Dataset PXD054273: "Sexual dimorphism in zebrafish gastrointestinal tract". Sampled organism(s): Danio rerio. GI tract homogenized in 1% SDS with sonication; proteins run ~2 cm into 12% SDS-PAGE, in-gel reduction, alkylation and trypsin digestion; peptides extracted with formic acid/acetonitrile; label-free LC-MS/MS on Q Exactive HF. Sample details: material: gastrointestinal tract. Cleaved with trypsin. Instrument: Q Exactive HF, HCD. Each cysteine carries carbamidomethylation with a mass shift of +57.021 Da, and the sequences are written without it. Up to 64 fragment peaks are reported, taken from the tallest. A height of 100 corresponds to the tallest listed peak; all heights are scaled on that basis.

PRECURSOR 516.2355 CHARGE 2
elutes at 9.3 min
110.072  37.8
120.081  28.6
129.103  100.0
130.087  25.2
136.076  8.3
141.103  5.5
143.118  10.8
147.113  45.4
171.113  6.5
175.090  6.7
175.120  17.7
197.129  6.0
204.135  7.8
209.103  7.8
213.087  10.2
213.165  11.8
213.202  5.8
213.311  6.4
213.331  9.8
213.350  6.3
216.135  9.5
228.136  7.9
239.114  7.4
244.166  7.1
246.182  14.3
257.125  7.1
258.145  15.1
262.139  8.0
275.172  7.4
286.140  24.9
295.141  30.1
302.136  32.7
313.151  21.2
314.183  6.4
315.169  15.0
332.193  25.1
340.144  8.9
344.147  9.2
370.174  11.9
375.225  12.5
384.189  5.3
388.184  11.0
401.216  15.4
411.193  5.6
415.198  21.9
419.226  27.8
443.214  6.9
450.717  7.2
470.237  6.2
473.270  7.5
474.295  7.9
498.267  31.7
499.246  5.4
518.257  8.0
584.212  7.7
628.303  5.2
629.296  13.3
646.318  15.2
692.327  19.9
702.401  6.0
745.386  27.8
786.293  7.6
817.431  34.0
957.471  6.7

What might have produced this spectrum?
{"MAHAMDEVK": "99%"}

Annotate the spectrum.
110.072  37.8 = imm. H
120.081  28.6 = none
129.103  100.0 = y1-18
130.087  25.2 = y1-17
136.076  8.3 = none
141.103  5.5 = none
143.118  10.8 = none
147.113  45.4 = y1
171.113  6.5 = none
175.090  6.7 = a2
175.120  17.7 = none
197.129  6.0 = none
204.135  7.8 = none
209.103  7.8 = none
213.087  10.2 = none
213.165  11.8 = none
213.202  5.8 = none
213.311  6.4 = none
213.331  9.8 = none
213.350  6.3 = none
216.135  9.5 = none
228.136  7.9 = none
239.114  7.4 = none
244.166  7.1 = none
246.182  14.3 = y2
257.125  7.1 = none
258.145  15.1 = none
262.139  8.0 = none
275.172  7.4 = none
286.140  24.9 = none
295.141  30.1 = none
302.136  32.7 = none
313.151  21.2 = none
314.183  6.4 = none
315.169  15.0 = none
332.193  25.1 = none
340.144  8.9 = b3
344.147  9.2 = DEV internal
370.174  11.9 = none
375.225  12.5 = y3
384.189  5.3 = none
388.184  11.0 = none
401.216  15.4 = none
411.193  5.6 = none
415.198  21.9 = y7^2+
419.226  27.8 = none
443.214  6.9 = none
450.717  7.2 = y8^2+
470.237  6.2 = none
473.270  7.5 = none
474.295  7.9 = none
498.267  31.7 = none
499.246  5.4 = none
518.257  8.0 = none
584.212  7.7 = none
628.303  5.2 = none
629.296  13.3 = none
646.318  15.2 = none
692.327  19.9 = y6
702.401  6.0 = none
745.386  27.8 = none
786.293  7.6 = b7
817.431  34.0 = none
957.471  6.7 = none

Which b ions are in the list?
b3 and b7.

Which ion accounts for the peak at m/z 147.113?
m/z 147.113 = y1; the last residue (K), charge 1+.